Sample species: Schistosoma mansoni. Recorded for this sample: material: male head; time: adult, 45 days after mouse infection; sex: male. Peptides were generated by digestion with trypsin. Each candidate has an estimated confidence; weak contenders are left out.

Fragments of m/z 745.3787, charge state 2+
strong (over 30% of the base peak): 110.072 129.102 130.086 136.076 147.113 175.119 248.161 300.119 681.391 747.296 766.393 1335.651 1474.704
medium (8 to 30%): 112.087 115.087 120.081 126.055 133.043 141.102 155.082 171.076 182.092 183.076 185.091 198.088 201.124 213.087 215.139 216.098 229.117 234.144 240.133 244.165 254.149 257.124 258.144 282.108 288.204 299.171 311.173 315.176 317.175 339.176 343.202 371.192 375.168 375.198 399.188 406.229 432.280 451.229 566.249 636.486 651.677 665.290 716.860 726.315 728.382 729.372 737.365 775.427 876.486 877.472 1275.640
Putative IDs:
1. QSPDSVTSQQAITK (90%)
Theoretical neutral mass: 1488.7420 Da
Precursor mass error: +0.6 ppm
Matched intensity: 23%
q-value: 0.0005
Measured neutral mass: 1488.743 Da
Stretches of unproven order: Q1-S2, P3-V6, S8-Q10, A11-I12
What each peak is: 129.102 [y1-H2O] | 130.086 [y1-NH3] | 147.113 [y1] | 198.088 [b2-H2O] | 216.098 [b2] | 248.161 [y2] | 432.280 [y4] | 775.427 [y7] | 876.486 [y8]